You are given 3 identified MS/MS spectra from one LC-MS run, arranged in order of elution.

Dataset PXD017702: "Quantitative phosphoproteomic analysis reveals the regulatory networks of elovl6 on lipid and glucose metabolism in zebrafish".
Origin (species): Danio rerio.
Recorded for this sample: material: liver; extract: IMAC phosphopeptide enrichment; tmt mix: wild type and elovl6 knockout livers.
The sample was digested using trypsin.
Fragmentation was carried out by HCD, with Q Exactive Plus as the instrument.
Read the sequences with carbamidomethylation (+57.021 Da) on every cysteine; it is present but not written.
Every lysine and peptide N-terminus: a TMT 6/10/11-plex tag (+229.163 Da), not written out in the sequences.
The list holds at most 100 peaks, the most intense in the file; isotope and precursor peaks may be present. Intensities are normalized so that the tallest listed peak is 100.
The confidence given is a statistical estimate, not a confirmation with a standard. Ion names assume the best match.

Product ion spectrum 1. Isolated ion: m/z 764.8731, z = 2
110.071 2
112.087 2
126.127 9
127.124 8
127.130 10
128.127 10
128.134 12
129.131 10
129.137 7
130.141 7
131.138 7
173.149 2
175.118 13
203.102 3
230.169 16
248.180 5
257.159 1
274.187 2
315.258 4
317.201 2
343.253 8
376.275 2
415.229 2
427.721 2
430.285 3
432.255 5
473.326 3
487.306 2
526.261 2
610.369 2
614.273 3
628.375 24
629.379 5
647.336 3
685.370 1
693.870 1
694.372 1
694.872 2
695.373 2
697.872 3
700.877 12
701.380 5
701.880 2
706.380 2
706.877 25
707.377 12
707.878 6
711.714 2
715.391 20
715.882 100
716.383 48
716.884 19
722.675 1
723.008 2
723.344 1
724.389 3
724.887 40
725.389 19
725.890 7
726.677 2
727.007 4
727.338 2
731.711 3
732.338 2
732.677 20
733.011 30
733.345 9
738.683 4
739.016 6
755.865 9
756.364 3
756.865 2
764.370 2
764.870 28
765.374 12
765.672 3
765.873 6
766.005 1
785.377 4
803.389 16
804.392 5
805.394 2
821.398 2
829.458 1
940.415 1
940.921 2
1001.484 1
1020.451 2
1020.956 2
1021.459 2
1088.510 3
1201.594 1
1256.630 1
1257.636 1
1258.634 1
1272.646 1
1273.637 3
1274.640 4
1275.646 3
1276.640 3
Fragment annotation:
  175.118 y1 +R
  274.187 y2 +V
  432.255 y4 +GT
  628.375 y6 +PV
  343.253 b1 +L
  430.285 b2 +S
  487.306 b3 +G
  647.336 b4 +C
  257.159 y2-NH3
  415.229 y4-NH3
  610.369 y6-H2O
  1001.484 y10-H3PO4
  1088.510 y11-H3PO4
  803.389 b6-H3PO4
  315.258 a1
  715.882 precursor-H3PO4²⁺
  755.865 precursor-H2O²⁺
  764.870 precursor²⁺
  112.087 Imm-R-NH3
  230.169 tag ion
  126.127 reporter ion
  127.124 reporter ion
  127.130 reporter ion
  128.127 reporter ion
  128.134 reporter ion
  129.131 reporter ion
  129.137 reporter ion
  130.141 reporter ion
  131.138 reporter ion
  629.379 y6 iso1
  716.383 precursor-H3PO4²⁺ iso1
  716.884 precursor-H3PO4²⁺ iso2
  756.364 precursor-H2O²⁺ iso1
  756.865 precursor-H2O²⁺ iso2
  765.374 precursor²⁺ iso1
  765.873 precursor²⁺ iso2
  804.392 b6-H3PO4 iso1
  805.394 b6-H3PO4 iso2
Rank 1: LSGCSS[+79.9663]PVGTVR 90%; or LSGCS[+79.9663]SPVGTVR 10%
Same sequence; the site is what is uncertain.
Modifications: phosphorylation on S6
Precursor error: -0.2 ppm
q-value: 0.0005
Species: Danio rerio

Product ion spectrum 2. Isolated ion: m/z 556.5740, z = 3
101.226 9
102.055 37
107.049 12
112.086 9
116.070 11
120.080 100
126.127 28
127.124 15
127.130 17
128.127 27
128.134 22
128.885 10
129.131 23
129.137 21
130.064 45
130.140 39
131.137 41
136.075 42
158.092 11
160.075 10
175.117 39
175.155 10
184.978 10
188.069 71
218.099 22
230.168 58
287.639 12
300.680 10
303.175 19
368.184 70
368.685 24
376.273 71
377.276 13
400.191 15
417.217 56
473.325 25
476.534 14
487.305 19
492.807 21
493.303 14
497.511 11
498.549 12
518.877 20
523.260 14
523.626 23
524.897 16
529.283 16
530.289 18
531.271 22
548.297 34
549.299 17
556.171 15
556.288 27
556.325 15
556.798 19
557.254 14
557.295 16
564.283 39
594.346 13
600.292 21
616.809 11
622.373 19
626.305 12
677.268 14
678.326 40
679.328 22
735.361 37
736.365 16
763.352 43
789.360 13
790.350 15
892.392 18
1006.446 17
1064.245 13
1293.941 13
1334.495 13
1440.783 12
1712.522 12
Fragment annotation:
  175.117 y1 +R
  303.175 y2 +Q
  417.217 y3 +N
  564.283 y4 +F
  678.326 y5 +N
  531.271 b2 +WD
  158.092 y1-NH3
  400.191 y3-NH3
  789.360 y6-H2O
  600.292 b3-H3PO4
  763.352 b4-H3PO4
  892.392 b5-H3PO4
  1006.446 b6-H3PO4
  102.055 Imm-E
  112.086 Imm-R-NH3
  120.080 Imm-F
  136.075 Imm-Y
  230.168 tag ion
  126.127 reporter ion
  127.124 reporter ion
  127.130 reporter ion
  128.127 reporter ion
  128.134 reporter ion
  129.131 reporter ion
  129.137 reporter ion
  130.140 reporter ion
  131.137 reporter ion
  679.328 y5 iso1
Rank 1: WDS[+79.9663]YENFNQR 99%
Modifications: phosphorylation on S3
Precursor error: +1.3 ppm
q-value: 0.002

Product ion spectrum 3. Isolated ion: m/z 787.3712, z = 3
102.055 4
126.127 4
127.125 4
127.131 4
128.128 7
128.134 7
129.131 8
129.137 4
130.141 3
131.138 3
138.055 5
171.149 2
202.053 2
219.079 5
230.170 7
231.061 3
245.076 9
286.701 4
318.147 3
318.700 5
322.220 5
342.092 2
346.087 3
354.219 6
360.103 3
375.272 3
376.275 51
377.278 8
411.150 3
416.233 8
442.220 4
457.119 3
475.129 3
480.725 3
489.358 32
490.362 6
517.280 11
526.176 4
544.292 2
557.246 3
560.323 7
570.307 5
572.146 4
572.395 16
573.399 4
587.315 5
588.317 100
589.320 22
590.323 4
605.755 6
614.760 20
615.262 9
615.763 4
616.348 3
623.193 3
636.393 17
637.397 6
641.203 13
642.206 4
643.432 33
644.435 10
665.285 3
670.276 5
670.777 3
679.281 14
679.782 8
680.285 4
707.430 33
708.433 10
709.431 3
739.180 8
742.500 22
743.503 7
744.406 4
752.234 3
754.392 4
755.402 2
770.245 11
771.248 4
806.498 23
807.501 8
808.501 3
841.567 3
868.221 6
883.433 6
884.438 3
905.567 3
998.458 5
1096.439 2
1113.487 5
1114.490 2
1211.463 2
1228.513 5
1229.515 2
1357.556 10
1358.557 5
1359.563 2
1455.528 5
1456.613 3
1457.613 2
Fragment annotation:
  376.275 y1 +K
  489.358 y2 +I
  636.393 y3 +M[+15.9949]
  318.700 y3²⁺
  707.430 y4 +A
  354.219 y4²⁺
  806.498 y5 +V
  905.567 y6 +V
  416.233 b2 +AD
  517.280 b3 +T
  588.317 b4 +A
  1096.439 b8
  1211.463 b9 +D
  1455.528 b11 +DE
  572.395 y3-CH4SO
  286.701 y3-CH4SO²⁺
  643.432 y4-CH4SO
  322.220 y4-CH4SO²⁺
  742.500 y5-CH4SO
  841.567 y6-CH4SO
  570.307 b4-H2O
  754.392 b6-H3PO4
  883.433 b7-H3PO4
  998.458 b8-H3PO4
  1113.487 b9-H3PO4
  1228.513 b10-H3PO4
  1357.556 b11-H3PO4
  1456.613 b12-H3PO4
  560.323 a4
  219.079 AM[+15.9949] internal
  231.061 DD internal
  245.076 ED internal
  318.147 VAM[+15.9949] internal
  342.092 EDD-H2O internal
  346.087 DDD internal
  360.103 EDD internal
  475.129 EDDD internal
  739.180 PS[+79.9663]EDDD internal
  102.055 Imm-E
  230.170 tag ion
  126.127 reporter ion
  127.125 reporter ion
  127.131 reporter ion
  128.128 reporter ion
  128.134 reporter ion
  129.131 reporter ion
  129.137 reporter ion
  130.141 reporter ion
  131.138 reporter ion
  377.278 y1 iso1
  490.362 y2 iso1
  573.399 y3-CH4SO iso1
  589.320 b4 iso1
  590.323 b4 iso2
  637.397 y3 iso1
  644.435 y4-CH4SO iso1
  708.433 y4 iso1
  709.431 y4 iso2
  743.503 y5-CH4SO iso1
  755.402 b6-H3PO4 iso1
  807.501 y5 iso1
  808.501 y5 iso2
  884.438 b7-H3PO4 iso1
  1114.490 b9-H3PO4 iso1
  1229.515 b10-H3PO4 iso1
  1358.557 b11-H3PO4 iso1
  1359.563 b11-H3PO4 iso2
  1457.613 b12-H3PO4 iso1
Rank 1: ADTAPS[+79.9663]EDDDEVVAM[+15.9949]IK 99%
Modifications: phosphorylation on S6 and oxidation on M15
Precursor error: +0.4 ppm
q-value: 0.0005
Species: Danio rerio